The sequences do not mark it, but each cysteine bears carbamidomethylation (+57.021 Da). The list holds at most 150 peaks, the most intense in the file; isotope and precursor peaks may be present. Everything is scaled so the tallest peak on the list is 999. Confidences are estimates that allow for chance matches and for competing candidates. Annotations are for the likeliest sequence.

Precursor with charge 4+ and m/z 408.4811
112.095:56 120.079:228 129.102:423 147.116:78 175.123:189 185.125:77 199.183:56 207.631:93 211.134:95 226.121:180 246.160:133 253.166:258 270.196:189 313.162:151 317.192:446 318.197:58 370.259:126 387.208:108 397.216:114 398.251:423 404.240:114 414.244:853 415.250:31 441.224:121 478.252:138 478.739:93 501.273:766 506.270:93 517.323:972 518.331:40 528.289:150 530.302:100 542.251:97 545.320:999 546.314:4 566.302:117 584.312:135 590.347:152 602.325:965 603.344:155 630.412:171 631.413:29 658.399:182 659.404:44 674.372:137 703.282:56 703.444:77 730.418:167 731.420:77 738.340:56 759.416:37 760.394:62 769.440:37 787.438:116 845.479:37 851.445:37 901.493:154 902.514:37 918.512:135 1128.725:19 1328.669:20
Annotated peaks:
  246.160 y2 +AR
  317.192 y3 +A
  414.244 y4 +P
  501.273 y5 +S
  602.325 y6 +T
  730.418 y7 +K
  759.416 y13 2+
  270.196 b2 +IR
  398.251 b3 +Q
  545.320 b4 +F
  658.399 b5 +L
  787.438 b6 +E
  901.493 b7 +N
  397.216 y4-NH3
  584.312 y6-H2O
  478.252 y9-H2O 2+
  478.739 y9-NH3 2+
  253.166 b2-NH3
  528.289 b4-NH3
  769.440 b6-H2O
  370.259 a3
  517.323 a4
  630.412 a5
  120.079 Imm-F
  318.197 y3 13C
  415.250 y4 13C
  518.331 a4 13C
  631.413 a5 13C
  659.404 b5 13C
  731.420 y7 13C
Best candidate: IRQFLENKTSPAAR - confident
Monoisotopic mass: 1629.8951 Da
Precursor error: +0.1 ppm
Intensity explained: 72%
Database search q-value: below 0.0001
Measured neutral mass: 1629.895 Da
Stretches of unproven order: A13-R14

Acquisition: The sample was sourced from Cyprinus carpio. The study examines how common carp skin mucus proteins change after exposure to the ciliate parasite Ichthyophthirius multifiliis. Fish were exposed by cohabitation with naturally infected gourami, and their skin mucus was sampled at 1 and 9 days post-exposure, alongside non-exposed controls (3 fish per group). Experimental condition: material: skin mucus; treatment: Ichthyophthirius multifiliis exposure by cohabitation; time: 9 days post-exposure; group: exposed 9 days. The protein sample was treated with trypsin for digestion. MS/MS acquired on TripleTOF 5600.